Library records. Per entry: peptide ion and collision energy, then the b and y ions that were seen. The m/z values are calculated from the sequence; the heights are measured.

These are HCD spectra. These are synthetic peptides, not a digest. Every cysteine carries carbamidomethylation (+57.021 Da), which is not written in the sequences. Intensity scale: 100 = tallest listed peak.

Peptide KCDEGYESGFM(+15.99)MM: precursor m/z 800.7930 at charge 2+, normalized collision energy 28
150.058,39 y1
281.099,100 y2
377.147,17 b6++
404.160,14 b3
428.134,52 y3
533.202,15 b4
587.229,30 b10++
660.747,38 b11++
719.256,10 y6
753.287,28 b6
882.330,39 b7
969.362,16 b8
1026.383,49 b9
1173.452,62 b10
1320.487,34 b11

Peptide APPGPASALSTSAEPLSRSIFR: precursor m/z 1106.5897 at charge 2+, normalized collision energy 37
169.097,72 b2
175.119,54 y1
266.150,6 b3
322.187,8 y2
323.171,34 b4
420.224,26 b5
491.261,8 b6
522.303,30 y4
578.293,11 b7
649.330,11 b8
762.414,9 b9
817.947,13 y15++
861.463,10 y16++
945.508,29 y18++
946.000,18 b20++
974.018,16 y19++
975.573,53 y8
1022.545,84 y20++
1071.071,100 y21++
1175.653,6 y10
1262.685,9 y11
1363.733,7 y12
1450.765,11 y13
1563.849,7 y14
1947.029,6 y19

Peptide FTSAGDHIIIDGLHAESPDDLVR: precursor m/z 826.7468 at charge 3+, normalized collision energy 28
175.119,39 y1
249.123,28 b2
336.155,7 b3
387.271,29 y3
502.298,27 y4
528.280,6 b10++
569.778,89 y10++
579.241,11 b6
654.831,98 y12++
712.344,20 y13++
714.378,46 y6
716.300,14 b7
739.375,67 b14++
768.886,22 y14++
774.894,34 b15++
801.410,70 y7
825.428,57 y15++
829.384,29 b8
839.415,40 b16++
881.970,33 y16++
882.931,22 b17++
930.453,69 y8
931.458,35 b18++
942.468,12 b9
950.500,48 y17++
1001.490,100 y9
1036.524,43 y19++
1046.484,31 b20++
1055.552,15 b10
1072.043,17 y20++
1115.559,77 y21++
1138.549,33 y10
1170.579,41 b11
1227.600,16 b12
1340.684,42 b13

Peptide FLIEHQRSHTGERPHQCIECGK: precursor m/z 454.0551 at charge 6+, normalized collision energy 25
147.113,17 y1
204.134,27 y2
261.160,28 b2
364.165,78 y3
436.227,8 b11+++
447.694,7 y7++
479.241,5 b12+++
493.208,100 y4
606.292,15 y5
609.312,45 b15+++
651.998,13 b16+++
705.341,12 b17+++

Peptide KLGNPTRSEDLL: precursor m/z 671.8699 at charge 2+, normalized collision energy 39
132.102,14 y1
242.186,14 b2
245.186,6 y2
299.208,17 b3
384.230,1 b7++
413.251,6 b4
492.267,2 b9++
510.303,1 b5
549.781,33 b10++
606.323,3 b11++
611.351,2 b6
732.389,5 y6
767.452,1 b7
833.436,6 y7
930.489,69 y8
983.527,2 b9
1044.532,11 y9
1098.554,17 b10
1101.553,100 y10
1211.638,2 b11
1214.638,49 y11

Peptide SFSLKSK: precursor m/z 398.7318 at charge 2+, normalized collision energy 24
147.113,4 y1
234.145,5 y2
235.108,23 b2
281.682,4 y5++
322.140,4 b3
355.216,13 y6++
362.240,7 y3
435.224,1 b4
475.324,9 y4
562.356,100 y5
650.351,1 b6
709.424,4 y6

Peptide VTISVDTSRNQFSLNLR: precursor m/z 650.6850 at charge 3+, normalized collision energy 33
175.119,13 y1
201.123,27 b2
288.203,2 y2
401.239,1 b4
402.246,3 y3
515.330,1 y4
574.320,2 y9++
601.312,1 b11++
602.362,5 y5
617.836,5 y10++
668.360,34 y11++
718.362,1 b13++
725.873,35 y12++
749.430,5 y6
774.904,1 b14++
775.408,26 y13++
818.924,100 y14++
875.466,52 y15++
877.489,4 y7
925.990,20 y16++
991.532,4 y8
1073.559,1 b10

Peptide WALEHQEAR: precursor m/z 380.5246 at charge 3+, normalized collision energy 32
175.119,47 y1
246.156,66 y2
258.124,2 b2
319.158,1 b5++
320.662,89 y5++
375.199,40 y3
385.183,16 y6++
441.725,21 y7++
477.244,26 y8++
483.227,4 b8++
503.257,100 y4
640.316,75 y5
769.359,53 y6
882.443,8 y7

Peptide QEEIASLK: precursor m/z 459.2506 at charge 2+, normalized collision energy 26
147.113,25 y1
258.108,10 b2
260.197,22 y2
266.179,1 y5++
330.700,2 y6++
347.229,44 y3
387.151,3 b3
395.221,1 y7++
418.266,100 y4
500.235,1 b4
531.350,33 y5
571.272,1 b5
658.304,2 b6
660.393,38 y6
789.435,8 y7

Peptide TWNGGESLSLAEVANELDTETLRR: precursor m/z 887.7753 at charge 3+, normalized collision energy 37
175.119,57 y1
288.134,91 b2
331.220,5 y2
388.225,19 y6++
402.177,5 b3
444.304,3 y3
445.738,2 y7++
459.199,4 b4
502.280,5 y8++
545.352,16 y4
623.823,4 y10++
659.341,15 y11++
674.394,3 y5
708.876,29 y12++
773.397,14 y13++
775.442,84 y6
808.916,26 y14++
865.458,29 y15++
890.469,7 y7
908.974,59 y16++
965.516,26 y17++
1003.553,9 y8
1009.032,60 y18++
1073.553,15 y19++
1102.064,24 y20++
1130.574,58 y21++
1187.596,100 y22++
1246.639,2 y10
1280.635,2 y23++
1317.676,7 y11
1416.744,6 y12
1545.787,2 y13
1616.824,3 y14
1816.940,2 y16

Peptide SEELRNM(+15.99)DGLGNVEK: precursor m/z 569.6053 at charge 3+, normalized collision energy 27
147.113,5 y1
217.082,39 b2
276.155,4 y2
308.158,1 b5++
330.190,1 y6++
346.124,9 b3
365.180,1 b6++
375.224,2 y3
438.698,2 b7++
459.209,1 b4
489.267,1 y4
489.732,1 y9++
496.211,2 b8++
524.722,2 b9++
546.288,22 y5
546.753,1 y10++
581.264,1 b10++
609.775,1 b11++
615.310,2 b5
624.804,17 y11++
659.372,6 y6
666.796,1 b12++
681.346,31 y12++
716.330,1 b13++
716.394,12 y7
729.353,3 b6
745.867,100 y13++
780.852,1 b14++
810.388,7 y14++
831.421,6 y8
876.388,1 b7
978.456,1 y9
991.415,1 b8
1048.436,2 b9
1092.499,1 y10
1161.521,1 b10

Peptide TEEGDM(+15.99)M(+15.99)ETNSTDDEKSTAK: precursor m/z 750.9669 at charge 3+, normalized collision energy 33
147.113,17 y1
231.098,100 b2
319.198,11 y3
360.140,14 b3
406.230,16 y4
534.325,13 y5
541.254,11 y10++
648.799,19 y12++
713.321,10 y13++
860.356,13 y15++
893.421,19 y8
994.469,28 y9
1010.902,21 y18++
1081.501,19 y10
1195.544,18 y11

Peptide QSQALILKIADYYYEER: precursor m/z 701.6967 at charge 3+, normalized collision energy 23
175.119,12 y1
216.098,18 b2
298.637,3 y4++
304.162,12 y2
344.156,7 b3
380.169,11 y5++
415.194,7 b4
433.204,14 y3
441.774,4 b8++
461.701,12 y6++
498.316,8 b9++
519.214,5 y7++
528.278,7 b5
533.835,7 b10++
554.733,3 y8++
591.348,11 b11++
596.267,57 y4
611.275,7 y9++
641.362,8 b6
672.880,1 b12++
675.322,33 y10++
731.864,79 y11++
754.446,7 b7
759.331,49 y5
788.406,100 y12++
835.943,1 b14++
844.948,60 y13++
880.467,44 y14++
882.541,4 b8
900.464,1 b15++
922.394,31 y6
944.496,36 y15++
988.012,18 y16++
1037.421,35 y7
1108.458,24 y8
1221.542,10 y9
1349.637,1 y10

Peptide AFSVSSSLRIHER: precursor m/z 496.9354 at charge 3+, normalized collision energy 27
175.119,4 y1
219.113,10 b2
306.145,3 b3
499.281,4 y8++
542.797,22 y9++
592.331,12 y10++
593.322,1 b11++
635.847,100 y11++
709.381,6 y12++